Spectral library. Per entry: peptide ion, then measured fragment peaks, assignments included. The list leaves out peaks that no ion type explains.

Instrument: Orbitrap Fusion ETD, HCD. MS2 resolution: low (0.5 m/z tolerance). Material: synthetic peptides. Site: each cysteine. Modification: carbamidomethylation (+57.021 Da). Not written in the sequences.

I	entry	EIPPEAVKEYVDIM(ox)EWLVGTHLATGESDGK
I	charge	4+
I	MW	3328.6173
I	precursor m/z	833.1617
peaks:
136.2 41 <Imm-Y>;
204.2 43 <y2+>;
215.2 142 <a2+>;
243.2 53 <b2+>;
764.4 37 <y8+>;
765.6 24 <y8+ M+1>;
773.1 999 <b20+++>;
786.2 65 <y15++>;
877.5 39 <y9+>;
924.2 77 <y17++>;
976.6 34 <b9-NH3+>;
997.8 93 <y27+++>;
1030.0 116 <b17++ or y28+++>
$$$$
Assignment confidence: confident, 98%